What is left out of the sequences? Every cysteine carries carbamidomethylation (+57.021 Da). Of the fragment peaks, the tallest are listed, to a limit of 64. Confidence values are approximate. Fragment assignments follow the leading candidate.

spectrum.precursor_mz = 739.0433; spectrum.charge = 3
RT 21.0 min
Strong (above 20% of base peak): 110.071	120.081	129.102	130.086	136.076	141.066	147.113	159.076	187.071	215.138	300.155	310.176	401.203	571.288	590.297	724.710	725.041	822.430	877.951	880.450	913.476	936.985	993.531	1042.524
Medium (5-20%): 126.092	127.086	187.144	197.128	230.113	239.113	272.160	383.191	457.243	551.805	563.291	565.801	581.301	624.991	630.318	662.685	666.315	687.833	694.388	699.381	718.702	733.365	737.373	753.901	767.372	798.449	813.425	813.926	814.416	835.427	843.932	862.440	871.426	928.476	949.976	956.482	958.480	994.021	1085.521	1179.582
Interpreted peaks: 147.113 -> y1; 310.176 -> y2; 457.243 -> y3; 571.288 -> y4; 956.482 -> y7; 1085.521 -> y8; 843.932 -> y13²⁺; 958.480 -> y15²⁺; 187.071 -> b2; 300.155 -> b3; 401.203 -> b4; 666.315 -> b6; 767.372 -> b7; 880.450 -> b8; 993.531 -> b9; 565.801 -> b10²⁺; 630.318 -> b11²⁺; 687.833 -> b12²⁺; 737.373 -> b13²⁺; 129.102 -> y1-H2O; 130.086 -> y1-NH3; 835.427 -> y13-NH3²⁺; 949.976 -> y15-NH3²⁺; 383.191 -> b4-H2O; 862.440 -> b8-H2O; 871.426 -> b15-NH3²⁺; 159.076 -> a2; 272.160 -> a3; 733.365 -> parent-NH3³⁺; 187.144 -> internal IT-CO; 197.128 -> internal IT-H2O; 215.138 -> internal IT; 230.113 -> internal TQ; 239.113 -> internal HT; 110.071 -> imm. H; 120.081 -> imm. F; 136.076 -> imm. Y
Top hit: GEITQHTLLHEDVK(carb)NFYK
Est. probability: 45%
Not ruled out: something else [55%]

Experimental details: Origin (species): Streptomyces coelicolor. The study maps lysine acetylation and succinylation in Streptomyces coelicolor and tests how deleting the sirtuin-type deacylases CobB1 and CobB2 changes them. Wild type was profiled for the acetylome, and wild type, ∆SccobB1 and ∆SccobB2 were quantified in three biological replicates after antibody enrichment of acetylated or succinylated peptides. Mycelium from TSB with 50 mM glucose was lysed in urea buffer with deacetylase inhibitors, TCA-precipitated and trypsin-digested. Acetyl- or succinyl-lysine peptides were enriched with antibody beads and run by nanoLC-MS/MS, data-dependent top 20, on a Q Exactive Orbitrap. Recorded for this sample: strain: M145; material: mycelium cells; medium: TSB with 50 mM glucose; time: log phase, 2 days. The protein sample was treated with trypsin for digestion. Fragmentation: HCD; instrument: Q Exactive HF-X.